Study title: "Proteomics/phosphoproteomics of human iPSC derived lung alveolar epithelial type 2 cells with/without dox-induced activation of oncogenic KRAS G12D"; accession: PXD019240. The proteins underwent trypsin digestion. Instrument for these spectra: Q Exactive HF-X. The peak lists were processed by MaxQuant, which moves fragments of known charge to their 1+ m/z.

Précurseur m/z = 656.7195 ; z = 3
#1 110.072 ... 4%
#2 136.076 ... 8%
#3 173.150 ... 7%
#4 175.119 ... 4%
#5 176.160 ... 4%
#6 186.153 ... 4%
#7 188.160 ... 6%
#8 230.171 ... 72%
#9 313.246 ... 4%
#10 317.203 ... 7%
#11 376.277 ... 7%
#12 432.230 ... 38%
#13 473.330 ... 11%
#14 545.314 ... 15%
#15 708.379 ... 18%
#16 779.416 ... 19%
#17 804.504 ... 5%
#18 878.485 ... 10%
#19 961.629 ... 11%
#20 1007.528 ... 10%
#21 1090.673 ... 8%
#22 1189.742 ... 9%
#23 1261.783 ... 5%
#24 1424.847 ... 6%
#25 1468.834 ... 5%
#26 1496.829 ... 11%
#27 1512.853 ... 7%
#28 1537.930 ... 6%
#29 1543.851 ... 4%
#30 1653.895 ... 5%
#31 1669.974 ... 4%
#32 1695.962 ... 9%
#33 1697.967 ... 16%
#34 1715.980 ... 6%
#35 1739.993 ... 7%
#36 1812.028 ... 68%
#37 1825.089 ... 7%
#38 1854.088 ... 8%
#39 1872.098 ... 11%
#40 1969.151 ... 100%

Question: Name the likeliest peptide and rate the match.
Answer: (+229.16)-SDLYAVEMK(+229.16)K(+229.16)P, 99%

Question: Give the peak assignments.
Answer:
mz,ion
230.17,whole tag
432.23,b2
779.42,b5
708.38,b4
545.31,b3
473.33,y2
961.63,y4
1007.53,b7
878.49,b6
1189.74,y6
136.08,Y immonium
1090.67,y5
317.20,b1